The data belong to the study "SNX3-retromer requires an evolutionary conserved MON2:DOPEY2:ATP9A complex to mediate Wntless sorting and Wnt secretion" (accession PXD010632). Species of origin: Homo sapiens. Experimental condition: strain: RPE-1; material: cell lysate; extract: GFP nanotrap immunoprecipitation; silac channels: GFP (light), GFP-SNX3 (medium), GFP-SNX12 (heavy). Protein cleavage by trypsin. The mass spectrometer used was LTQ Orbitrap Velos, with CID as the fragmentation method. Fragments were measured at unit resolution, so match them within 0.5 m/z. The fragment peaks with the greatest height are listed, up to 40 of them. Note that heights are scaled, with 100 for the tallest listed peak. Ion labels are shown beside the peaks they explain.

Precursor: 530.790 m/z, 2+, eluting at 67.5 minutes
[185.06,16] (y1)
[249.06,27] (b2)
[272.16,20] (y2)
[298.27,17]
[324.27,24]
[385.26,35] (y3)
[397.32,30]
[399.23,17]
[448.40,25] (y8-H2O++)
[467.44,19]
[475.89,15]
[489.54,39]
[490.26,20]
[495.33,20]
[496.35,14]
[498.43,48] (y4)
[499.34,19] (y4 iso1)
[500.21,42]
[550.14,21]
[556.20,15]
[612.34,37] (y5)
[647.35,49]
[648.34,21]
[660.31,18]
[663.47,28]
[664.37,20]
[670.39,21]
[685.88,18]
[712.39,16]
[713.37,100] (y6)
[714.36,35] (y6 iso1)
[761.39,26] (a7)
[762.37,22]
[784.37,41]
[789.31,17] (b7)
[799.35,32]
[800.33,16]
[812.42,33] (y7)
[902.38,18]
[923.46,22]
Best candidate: M[Oxidation]TVTNLLSR[Label:13C(6)15N(4)] (prob. 99%)
Mods: oxidation on M1 and a heavy SILAC label on R9
Elemental formula: C37[13C]6H79N9[15N]4O15S
Calculated mass: 1059.5622 Da
Matched intensity: 41%
Backbone bonds with an ion: 7 of 8
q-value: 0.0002
Protein match: Leiomodin-1 (LMOD1, P29536)
Residues: 461-469
Protein's organism: Homo sapiens
Precursor neutral mass: 1059.565 Da
Order not fixed by the main ion series: M1-T2